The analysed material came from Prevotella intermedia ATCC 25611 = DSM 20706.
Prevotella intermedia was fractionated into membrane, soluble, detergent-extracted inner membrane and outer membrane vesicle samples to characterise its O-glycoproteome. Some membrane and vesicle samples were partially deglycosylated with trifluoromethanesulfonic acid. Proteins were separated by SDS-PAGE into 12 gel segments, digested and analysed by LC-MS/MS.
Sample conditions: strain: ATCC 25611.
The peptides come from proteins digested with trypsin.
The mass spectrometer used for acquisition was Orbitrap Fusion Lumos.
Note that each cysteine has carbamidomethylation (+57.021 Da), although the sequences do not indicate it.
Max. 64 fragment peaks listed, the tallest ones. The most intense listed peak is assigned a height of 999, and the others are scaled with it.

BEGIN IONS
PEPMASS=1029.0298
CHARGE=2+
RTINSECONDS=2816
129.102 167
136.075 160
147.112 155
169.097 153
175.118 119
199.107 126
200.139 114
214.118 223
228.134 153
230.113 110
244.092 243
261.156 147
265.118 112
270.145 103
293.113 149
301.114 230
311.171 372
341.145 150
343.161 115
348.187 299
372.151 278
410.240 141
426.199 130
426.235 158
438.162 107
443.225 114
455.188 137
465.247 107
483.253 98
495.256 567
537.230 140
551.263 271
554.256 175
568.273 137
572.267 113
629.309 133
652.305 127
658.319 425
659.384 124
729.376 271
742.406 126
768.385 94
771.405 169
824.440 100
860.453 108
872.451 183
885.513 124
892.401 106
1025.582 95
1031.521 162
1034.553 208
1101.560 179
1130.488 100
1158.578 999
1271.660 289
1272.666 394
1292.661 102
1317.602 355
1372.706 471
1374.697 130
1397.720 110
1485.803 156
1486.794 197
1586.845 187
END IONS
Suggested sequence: VNEGATLTIGAGTTLYFSNK - confident
Elemental formula: C91H145N23O31 | Precursor mass error: -1.3 ppm | Bonds covered: 15 of 19 | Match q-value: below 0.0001
Annotation: y1-H2O at 129.102, Imm-Y at 136.075, y1 at 147.112, b2 at 214.118, GAT internal at 230.113, NE internal at 244.092, y2 at 261.156, NEG internal at 301.114, b3 at 343.161, y3 at 348.187, NEGA internal at 372.151, y4 at 495.256, b6-H2O at 554.256, b6 at 572.267, y5 at 658.319, b8-H2O at 768.385, y6 at 771.405, y7 at 872.451, y10 at 1101.560, y11 at 1158.578, y12 at 1271.660, y12 isotope at 1272.666, y13 at 1372.706, y14 at 1485.803, y14 isotope at 1486.794, y15 at 1586.845